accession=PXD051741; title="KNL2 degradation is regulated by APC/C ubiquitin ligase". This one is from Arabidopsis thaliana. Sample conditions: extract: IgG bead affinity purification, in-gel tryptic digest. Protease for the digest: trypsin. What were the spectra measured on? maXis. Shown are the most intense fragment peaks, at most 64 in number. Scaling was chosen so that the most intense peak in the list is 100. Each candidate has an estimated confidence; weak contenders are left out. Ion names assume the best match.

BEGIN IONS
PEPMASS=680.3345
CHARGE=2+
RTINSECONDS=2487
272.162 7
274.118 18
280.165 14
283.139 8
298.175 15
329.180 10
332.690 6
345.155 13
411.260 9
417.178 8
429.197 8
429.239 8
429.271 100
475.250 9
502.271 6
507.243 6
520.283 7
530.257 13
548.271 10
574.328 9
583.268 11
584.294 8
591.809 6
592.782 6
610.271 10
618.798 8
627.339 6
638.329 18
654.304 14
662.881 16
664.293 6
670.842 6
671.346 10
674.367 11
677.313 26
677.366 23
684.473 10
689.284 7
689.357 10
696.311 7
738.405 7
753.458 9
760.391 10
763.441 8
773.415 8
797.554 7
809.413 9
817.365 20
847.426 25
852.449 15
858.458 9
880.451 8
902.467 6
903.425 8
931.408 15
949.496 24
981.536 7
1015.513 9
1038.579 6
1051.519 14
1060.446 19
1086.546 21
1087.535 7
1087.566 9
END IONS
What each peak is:
m/z 738.405: y6
m/z 852.449: y7
m/z 1015.513: y8
m/z 1086.546: y9
m/z 274.118: b2
m/z 345.155: b3
m/z 520.283: y4-H2O
Proposed peptides:
#1 SWAYNSLDLYK (highly likely, 90%)
Calculated monoisotopic mass: 1358.6507 Da | Bond coverage: 4 of 10 | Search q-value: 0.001 | Observed mass: 1358.654 Da